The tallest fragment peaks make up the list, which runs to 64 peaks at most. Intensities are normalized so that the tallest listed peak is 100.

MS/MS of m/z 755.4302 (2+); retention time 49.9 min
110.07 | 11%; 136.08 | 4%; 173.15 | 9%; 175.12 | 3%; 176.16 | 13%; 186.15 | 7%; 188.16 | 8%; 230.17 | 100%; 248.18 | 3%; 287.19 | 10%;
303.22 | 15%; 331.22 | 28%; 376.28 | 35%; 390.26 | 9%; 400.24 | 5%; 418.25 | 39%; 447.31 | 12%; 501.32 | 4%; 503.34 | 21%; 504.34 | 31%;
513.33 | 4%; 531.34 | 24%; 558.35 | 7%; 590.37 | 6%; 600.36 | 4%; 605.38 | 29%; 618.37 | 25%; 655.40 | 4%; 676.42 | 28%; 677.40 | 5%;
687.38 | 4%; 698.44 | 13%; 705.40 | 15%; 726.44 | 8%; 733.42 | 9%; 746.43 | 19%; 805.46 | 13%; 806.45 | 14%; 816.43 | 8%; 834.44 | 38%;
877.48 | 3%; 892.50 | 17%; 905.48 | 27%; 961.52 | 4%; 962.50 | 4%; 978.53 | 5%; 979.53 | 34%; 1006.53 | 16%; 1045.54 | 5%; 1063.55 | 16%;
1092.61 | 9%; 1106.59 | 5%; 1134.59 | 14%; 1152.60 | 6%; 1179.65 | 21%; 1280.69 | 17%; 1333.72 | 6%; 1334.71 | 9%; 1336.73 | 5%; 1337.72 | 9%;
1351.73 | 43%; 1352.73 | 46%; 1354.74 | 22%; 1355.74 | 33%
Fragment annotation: 230.17 (tag ion) | 303.22 (a(1)) | 331.22 (b(1)) | 376.28 (y(1)) | 390.26 (a(2)) | 400.24 (b(2)-H2O) | 418.25 (b(2)) | 447.31 (y(2)) | 503.34 (a(3)) | 504.34 (y(3)) | 513.33 (b(3)-H2O) | 531.34 (b(3)) | 590.37 (a(4)) | 600.36 (b(4)-H2O) | 605.38 (y(4)) | 618.37 (b(4)) | 676.42 (y(5)) | 677.40 (a(5)) | 687.38 (b(5)-H2O) | 705.40 (b(5)) | 746.43 (precursor-H2O^2+) | 805.46 (y(6)) | 806.45 (a(6)) | 816.43 (b(6)-H2O) | 834.44 (b(6)) | 877.48 (a(7)) | 892.50 (y(7)) | 905.48 (b(7)) | 961.52 (y(8)-H2O) | 962.50 (y(8)-NH3) | 978.53 (a(8)) | 979.53 (y(8)) | 1006.53 (b(8)) | 1045.54 (b(9)-H2O) | 1063.55 (b(9)) | 1092.61 (y(9)) | 1106.59 (a(10)) | 1134.59 (b(10)) | 1179.65 (y(10))
Best match: [TMT6plex]-TSLSSEATGAK[TMT6plex]
Assignment confidence: 0.99
Modifications: a TMT 6/10/11-plex tag on the N-terminus and a TMT 6/10/11-plex tag on K11 | Monoisotopic mass: 1508.8452 Da | Matched intensity: 70% | Order not fixed by the main ion series: none

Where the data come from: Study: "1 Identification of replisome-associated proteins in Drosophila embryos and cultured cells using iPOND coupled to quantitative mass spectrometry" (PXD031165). The sample was obtained from Drosophila melanogaster. Sample details: extract: iPOND streptavidin pull-down of EdU-labelled nascent chromatin; multiplexed conditions: EdU pulse and thymidine chase replicates. Protein cleavage by trypsin. Fragmentation by HCD.